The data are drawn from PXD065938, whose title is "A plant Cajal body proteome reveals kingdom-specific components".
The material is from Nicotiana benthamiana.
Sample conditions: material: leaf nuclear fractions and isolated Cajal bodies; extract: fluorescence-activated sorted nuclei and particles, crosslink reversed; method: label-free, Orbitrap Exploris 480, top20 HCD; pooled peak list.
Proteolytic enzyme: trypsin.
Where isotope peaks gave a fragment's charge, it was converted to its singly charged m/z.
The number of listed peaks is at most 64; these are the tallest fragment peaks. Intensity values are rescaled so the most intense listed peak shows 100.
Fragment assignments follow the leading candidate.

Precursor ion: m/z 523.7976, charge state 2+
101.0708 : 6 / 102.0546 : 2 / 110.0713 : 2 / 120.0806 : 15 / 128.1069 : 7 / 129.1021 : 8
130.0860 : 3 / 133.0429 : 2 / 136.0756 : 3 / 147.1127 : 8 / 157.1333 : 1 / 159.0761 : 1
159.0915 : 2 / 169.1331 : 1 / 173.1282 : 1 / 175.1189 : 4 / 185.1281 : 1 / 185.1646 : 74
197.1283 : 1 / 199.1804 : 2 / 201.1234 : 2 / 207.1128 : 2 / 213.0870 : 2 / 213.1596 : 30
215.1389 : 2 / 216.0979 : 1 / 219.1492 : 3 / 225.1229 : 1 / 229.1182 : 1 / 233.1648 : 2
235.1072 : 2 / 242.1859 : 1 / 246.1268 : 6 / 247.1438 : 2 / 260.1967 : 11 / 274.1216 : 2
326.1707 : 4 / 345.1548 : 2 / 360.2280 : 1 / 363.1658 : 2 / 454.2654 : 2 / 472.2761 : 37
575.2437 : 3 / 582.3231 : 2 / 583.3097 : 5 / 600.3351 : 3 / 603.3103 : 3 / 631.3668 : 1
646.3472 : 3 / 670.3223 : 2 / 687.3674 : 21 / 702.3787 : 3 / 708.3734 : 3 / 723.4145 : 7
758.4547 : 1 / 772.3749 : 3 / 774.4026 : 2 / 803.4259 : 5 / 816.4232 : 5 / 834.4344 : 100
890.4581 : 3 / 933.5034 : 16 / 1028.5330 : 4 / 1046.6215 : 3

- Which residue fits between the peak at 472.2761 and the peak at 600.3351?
  They sit 128.0590 apart, and that matches glutamine (Q) (residue mass 128.0586).

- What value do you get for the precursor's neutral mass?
  A neutral mass of 1045.581 Da follows from (m/z − 1.00728) × 2.

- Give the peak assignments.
  101.07 imm Q, 120.08 imm F, 129.10 y1-H2O, 130.09 y1-NH3, 147.11 y1, 185.16 a2, 201.12 internal DL-CO, 207.11 internal FS-CO, 213.09 internal PD, 213.16 b2, 216.10 internal SQ, 219.15 internal VF-CO, 229.12 internal DL, 235.11 internal FS, 242.19 y2-H2O, 247.14 internal VF, 260.20 y2, 326.17 internal PDL, 345.15 internal FSQ-H2O, 360.23 b3, 363.17 internal FSQ, 454.27 y4-H2O, 472.28 y4, 582.32 y5-H2O, 583.31 y5-NH3, 600.34 y5, 687.37 y6, 816.42 y7-H2O, 834.43 y7, 933.50 y8

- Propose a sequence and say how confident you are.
  IVFSQPDLK (prob. 0.99)

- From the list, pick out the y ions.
  y1, y2, y4, y5, y6, y7 and y8.

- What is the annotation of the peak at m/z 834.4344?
  The ion at m/z 834.4344 is y7, corresponding to the last 7 residues (FSQPDLK), charge 1+.

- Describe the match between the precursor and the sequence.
  The computed m/z is 523.7977; the error is therefore -0.1 ppm.

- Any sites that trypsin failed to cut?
  Missed sites: 0.